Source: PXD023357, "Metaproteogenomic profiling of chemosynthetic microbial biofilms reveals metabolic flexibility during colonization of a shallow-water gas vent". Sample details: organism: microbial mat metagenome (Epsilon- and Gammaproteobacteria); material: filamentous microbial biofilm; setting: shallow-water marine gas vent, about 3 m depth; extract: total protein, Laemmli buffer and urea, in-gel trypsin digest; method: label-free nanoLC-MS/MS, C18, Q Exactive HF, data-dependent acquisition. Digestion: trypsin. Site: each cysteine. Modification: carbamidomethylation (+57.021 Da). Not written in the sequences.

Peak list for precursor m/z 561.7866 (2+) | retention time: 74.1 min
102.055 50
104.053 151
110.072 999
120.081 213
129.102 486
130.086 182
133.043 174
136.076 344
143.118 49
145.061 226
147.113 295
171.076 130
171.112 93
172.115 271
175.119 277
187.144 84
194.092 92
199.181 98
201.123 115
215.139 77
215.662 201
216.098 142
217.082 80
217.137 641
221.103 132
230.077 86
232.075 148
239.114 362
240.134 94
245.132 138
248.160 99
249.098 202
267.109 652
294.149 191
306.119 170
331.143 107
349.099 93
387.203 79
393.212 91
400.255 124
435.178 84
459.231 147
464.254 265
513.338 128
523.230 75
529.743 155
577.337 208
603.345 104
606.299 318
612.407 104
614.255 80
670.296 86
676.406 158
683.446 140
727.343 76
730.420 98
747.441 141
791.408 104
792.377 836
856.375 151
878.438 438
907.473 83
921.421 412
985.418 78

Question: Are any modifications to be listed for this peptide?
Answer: Yes, list oxidation on M10.

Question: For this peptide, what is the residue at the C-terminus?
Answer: It is lysine (K).

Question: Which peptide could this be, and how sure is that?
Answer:
1. SGACAVLGIM[Oxidation]K (0.99)

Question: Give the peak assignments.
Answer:
mz,ion
147.113,y1
294.149,y2
464.254,y4
577.337,y5
676.406,y6
747.441,y7
907.473,y8
145.061,b2
216.098,b3
129.102,y1-H2O
130.086,y1-NH3
400.255,y4-CH4SO
513.338,y5-CH4SO
612.407,y6-CH4SO
683.446,y7-CH4SO
730.420,y7-NH3
104.053,immonium M
133.043,immonium C(cam)

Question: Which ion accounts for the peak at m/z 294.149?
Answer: The ion observed at m/z 294.149 is y2. It represents the last 2 residues (MK), charge 1+.

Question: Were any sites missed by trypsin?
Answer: Zero missed sites.

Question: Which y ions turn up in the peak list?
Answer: y1, y2, y4, y5, y6, y7 and y8.